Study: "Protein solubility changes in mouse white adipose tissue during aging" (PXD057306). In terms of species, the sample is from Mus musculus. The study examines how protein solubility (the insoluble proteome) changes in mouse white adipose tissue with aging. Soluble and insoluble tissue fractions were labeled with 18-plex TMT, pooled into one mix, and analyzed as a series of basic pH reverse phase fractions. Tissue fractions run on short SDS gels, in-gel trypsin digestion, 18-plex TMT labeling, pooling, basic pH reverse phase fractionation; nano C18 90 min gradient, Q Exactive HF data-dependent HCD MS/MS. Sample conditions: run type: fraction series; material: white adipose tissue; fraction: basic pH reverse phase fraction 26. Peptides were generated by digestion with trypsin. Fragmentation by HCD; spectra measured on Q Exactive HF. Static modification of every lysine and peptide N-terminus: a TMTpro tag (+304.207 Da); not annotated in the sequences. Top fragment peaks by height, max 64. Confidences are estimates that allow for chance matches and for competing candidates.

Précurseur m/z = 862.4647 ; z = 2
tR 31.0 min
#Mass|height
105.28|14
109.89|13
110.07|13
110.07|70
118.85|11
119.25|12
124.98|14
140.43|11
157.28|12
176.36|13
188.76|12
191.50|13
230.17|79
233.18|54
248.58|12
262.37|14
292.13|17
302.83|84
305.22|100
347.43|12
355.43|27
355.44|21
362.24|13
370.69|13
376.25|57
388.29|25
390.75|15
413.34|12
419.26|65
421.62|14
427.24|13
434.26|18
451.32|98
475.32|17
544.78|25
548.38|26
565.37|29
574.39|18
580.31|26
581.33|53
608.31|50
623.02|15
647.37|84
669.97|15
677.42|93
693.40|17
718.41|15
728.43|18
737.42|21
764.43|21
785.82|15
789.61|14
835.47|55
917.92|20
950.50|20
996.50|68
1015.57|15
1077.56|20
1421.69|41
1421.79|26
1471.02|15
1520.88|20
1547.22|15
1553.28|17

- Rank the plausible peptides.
  NLDAYDYNK
Estimated confidence: 99%

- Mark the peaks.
  tag ion at 305.22 | b1 at 419.26 | y1 at 451.32 | y2 at 565.37 | b3 at 647.37 | b4 at 718.41 | y3 at 728.43 | b6 at 996.50 | y6 at 1077.56

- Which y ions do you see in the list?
  y1, y2, y3 and y6.